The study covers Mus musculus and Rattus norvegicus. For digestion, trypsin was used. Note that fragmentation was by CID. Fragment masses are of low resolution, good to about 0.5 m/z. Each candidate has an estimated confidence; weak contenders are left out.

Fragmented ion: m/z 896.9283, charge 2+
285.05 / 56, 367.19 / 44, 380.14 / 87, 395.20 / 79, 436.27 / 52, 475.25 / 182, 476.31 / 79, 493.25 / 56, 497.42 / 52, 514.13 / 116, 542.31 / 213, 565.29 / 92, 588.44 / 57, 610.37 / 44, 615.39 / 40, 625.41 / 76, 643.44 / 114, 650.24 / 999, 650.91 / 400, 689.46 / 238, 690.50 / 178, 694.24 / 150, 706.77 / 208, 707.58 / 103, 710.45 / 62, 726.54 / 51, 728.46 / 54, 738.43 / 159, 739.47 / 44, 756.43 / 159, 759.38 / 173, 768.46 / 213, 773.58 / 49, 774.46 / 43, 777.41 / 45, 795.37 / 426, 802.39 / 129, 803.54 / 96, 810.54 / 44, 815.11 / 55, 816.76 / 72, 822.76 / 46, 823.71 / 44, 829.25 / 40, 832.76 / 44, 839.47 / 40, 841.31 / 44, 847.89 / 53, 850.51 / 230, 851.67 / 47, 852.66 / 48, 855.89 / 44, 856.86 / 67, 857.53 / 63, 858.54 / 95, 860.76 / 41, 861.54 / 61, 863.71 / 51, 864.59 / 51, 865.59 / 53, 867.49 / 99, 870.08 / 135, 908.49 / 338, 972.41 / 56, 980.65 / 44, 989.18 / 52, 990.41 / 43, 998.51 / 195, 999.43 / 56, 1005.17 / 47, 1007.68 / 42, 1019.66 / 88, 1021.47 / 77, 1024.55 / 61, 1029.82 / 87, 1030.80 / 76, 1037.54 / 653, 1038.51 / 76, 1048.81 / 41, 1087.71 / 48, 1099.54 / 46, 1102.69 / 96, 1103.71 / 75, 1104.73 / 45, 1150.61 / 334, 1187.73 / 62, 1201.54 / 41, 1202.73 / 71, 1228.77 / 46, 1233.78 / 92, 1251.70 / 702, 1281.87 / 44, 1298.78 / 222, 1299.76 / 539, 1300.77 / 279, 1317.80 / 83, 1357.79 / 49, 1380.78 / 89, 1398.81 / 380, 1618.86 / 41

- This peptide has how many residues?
  A total of 15 residues.

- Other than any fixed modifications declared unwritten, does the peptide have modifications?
  No, nothing to report.

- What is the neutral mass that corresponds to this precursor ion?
  1791.842 Da = 2 × (m/z − 1.00728).

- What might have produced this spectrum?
  GAEHFTIELTEENFR
Certainty: 99%

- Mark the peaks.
  367.19 a4; 395.20 b4; 436.27 y3; 542.31 b5; 565.29 y4; 615.39 a6; 625.41 b6-H2O; 643.44 b6; 694.24 y5; 728.46 a7; 738.43 b7-H2O; 739.47 b7-H2O M+1; 756.43 b7; 759.38 y12-H2O 2+; 768.46 y12 2+; 777.41 y6-H2O; 795.37 y6; 867.49 b8-H2O; 908.49 y7; 980.65 b9-H2O; 998.51 b9; 999.43 b9 M+1; 1037.54 y8; 1038.51 y8 M+1; 1099.54 b10; 1150.61 y9; 1228.77 b11; 1251.70 y10; 1357.79 b12; 1380.78 y11-H2O; 1398.81 y11; 1618.86 b14

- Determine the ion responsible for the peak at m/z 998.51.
  m/z 998.51 is labelled b9, which refers to the first 9 residues (GAEHFTIEL), charge 1+.

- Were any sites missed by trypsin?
  Zero missed sites.

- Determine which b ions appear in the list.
  b4, b5, b6, b7, b9, b10, b11, b12 and b14.

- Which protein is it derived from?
  ERC protein 2 (Erc2, Q6PH08, Mus musculus), residues 250 to 264; number of other genes with the same peptide: 2.